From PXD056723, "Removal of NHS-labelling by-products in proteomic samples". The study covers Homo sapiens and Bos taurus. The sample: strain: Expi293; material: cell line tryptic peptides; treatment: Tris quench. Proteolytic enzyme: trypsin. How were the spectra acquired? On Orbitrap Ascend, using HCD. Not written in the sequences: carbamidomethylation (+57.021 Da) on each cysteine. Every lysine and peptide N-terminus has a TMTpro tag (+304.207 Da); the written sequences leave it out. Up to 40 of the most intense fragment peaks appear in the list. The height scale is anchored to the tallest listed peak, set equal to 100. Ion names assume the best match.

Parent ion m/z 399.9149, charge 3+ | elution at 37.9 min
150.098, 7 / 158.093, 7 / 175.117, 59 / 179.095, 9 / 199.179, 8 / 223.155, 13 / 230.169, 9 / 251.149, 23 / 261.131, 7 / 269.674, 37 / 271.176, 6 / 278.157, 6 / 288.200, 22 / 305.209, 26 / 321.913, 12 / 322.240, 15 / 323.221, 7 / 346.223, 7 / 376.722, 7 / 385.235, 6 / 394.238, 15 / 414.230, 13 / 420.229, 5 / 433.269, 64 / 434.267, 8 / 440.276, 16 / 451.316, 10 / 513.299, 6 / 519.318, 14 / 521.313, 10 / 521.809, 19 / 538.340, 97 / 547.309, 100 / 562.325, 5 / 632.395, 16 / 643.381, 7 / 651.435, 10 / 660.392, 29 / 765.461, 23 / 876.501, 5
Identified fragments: 175.117 y1+; 288.200 y2+; 538.340 y4+; 269.674 y4++; 765.461 y6+; 433.269 b1+; 547.309 b2+; 660.392 b3+; 158.093 y1-NH3+; 271.176 y2-NH3+; 521.313 y4-NH3+; 519.318 a2+; 632.395 a3+; 394.238 precursor-NH3+++; 223.155 IH-CO internal; 251.149 IH internal; 305.209 cleaved tag
ID: QNIHLIR
P(correct): 80%
Other possibilities: QNLHLLR (10%)